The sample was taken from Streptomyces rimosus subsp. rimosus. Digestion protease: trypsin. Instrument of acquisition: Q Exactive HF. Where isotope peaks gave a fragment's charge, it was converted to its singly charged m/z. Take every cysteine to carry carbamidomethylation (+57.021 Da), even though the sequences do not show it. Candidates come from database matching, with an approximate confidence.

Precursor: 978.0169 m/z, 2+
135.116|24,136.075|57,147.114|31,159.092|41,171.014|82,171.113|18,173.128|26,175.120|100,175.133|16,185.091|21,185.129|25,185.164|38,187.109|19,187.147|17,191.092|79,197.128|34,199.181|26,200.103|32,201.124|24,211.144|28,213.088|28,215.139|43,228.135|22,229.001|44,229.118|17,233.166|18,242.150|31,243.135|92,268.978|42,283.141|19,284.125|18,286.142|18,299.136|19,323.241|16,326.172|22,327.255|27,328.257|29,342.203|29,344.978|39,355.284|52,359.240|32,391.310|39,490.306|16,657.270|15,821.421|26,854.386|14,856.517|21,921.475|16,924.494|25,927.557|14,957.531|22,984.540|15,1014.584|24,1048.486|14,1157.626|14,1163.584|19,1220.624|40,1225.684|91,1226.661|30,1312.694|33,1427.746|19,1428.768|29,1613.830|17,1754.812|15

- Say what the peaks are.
  y1	175.12
y3	359.24
y8	856.52
y9	927.56
y10	1014.58
y12	1225.68
y14	1427.75
y15	1613.83
y17^2	921.48
b2	243.14
b3	342.20
a2	215.14
AGV internal	228.14
SPN internal	299.14
imm. W	159.09

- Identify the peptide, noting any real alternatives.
  LEVWDSPNSAGVIIDALR - 99%

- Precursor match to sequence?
  That is an error of +1.7 ppm, since the calculated m/z is 978.0153.